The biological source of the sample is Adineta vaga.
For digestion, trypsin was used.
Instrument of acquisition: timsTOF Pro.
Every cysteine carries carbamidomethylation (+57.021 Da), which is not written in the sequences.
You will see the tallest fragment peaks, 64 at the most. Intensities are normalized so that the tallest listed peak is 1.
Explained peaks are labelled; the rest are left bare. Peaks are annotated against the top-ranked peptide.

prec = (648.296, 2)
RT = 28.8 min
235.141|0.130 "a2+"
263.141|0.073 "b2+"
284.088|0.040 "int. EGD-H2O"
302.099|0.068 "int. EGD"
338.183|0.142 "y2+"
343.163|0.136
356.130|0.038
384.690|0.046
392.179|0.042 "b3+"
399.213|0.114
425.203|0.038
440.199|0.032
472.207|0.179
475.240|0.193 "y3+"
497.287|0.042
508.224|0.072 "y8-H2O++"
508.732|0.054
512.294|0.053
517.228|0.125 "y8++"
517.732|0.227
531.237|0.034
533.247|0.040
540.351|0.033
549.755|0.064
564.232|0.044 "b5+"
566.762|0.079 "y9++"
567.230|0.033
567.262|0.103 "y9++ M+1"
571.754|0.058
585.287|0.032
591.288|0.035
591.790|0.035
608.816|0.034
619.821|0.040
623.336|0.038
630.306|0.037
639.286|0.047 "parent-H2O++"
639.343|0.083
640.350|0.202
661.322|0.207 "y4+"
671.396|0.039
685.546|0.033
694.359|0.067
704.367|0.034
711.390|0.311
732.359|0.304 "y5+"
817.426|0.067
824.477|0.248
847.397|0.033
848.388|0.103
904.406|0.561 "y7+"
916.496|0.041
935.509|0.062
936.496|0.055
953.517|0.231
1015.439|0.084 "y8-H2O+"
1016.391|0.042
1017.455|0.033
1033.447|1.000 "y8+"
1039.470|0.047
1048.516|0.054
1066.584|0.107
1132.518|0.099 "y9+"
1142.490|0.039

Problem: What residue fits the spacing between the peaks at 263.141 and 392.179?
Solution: Between the peaks lies a gap of 129.038, matching glutamate (E), for which the residue mass is 129.043.

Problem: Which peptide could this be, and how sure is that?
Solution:
* YVEGDAWHYR | 99%

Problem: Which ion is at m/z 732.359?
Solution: The signal at m/z 732.359 is annotated y5+: the last 5 residues (AWHYR), charge 1+.

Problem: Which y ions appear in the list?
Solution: y2, y3, y4, y5, y7, y8 and y9.

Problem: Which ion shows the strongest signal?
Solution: m/z 1033.447 corresponds to y8+, i.e. the last 8 residues (EGDAWHYR), charge 1+.

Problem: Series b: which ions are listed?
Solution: b2, b3 and b5.